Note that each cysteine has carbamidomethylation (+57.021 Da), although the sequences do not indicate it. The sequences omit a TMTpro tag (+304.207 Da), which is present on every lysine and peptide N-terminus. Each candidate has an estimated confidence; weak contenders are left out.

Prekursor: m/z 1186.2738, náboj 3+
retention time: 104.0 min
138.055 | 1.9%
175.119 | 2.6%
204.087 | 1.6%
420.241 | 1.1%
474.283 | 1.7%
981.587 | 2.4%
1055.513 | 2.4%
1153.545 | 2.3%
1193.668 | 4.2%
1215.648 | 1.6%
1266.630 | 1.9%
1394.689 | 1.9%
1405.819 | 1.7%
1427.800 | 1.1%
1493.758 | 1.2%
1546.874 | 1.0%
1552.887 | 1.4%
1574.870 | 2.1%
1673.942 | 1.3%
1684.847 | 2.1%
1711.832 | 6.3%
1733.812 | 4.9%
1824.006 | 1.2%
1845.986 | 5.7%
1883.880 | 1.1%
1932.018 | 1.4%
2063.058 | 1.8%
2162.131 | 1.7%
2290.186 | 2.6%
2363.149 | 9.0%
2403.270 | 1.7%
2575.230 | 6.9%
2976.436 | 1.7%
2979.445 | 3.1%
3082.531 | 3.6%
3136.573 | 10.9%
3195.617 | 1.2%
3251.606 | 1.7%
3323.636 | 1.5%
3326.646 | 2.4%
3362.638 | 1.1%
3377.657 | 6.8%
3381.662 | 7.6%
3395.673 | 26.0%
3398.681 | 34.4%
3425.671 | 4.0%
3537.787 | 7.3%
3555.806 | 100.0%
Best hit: DKEPDVLFVGDSMVQLMQQYEIWR + a sodium ion in place of a proton (+21.982 Da) (site open) [0.40] / something else [0.60]
Precursor neutral mass: 3555.800 Da
Ion assignments:
1711.83	y13
1845.99	b11
175.12	y1
981.59	b3
1153.55	y8
1574.87	b8
1266.63	y9
1394.69	y10
474.28	y3
1215.65	b5
1673.94	b9
1493.76	y11
1427.80	b7
420.24	b1
1883.88	y15
1546.87	a8

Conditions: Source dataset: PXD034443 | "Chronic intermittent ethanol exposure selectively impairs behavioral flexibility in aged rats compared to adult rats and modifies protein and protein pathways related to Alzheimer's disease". The sample material stems from Rattus norvegicus. Conditions of this sample: material: hippocampus; time: aged (70 weeks old at start); tmt mix: ethanol gavage and water gavage rats; fraction: 7. The protease here was trypsin. The instrument in this experiment was Q Exactive HF.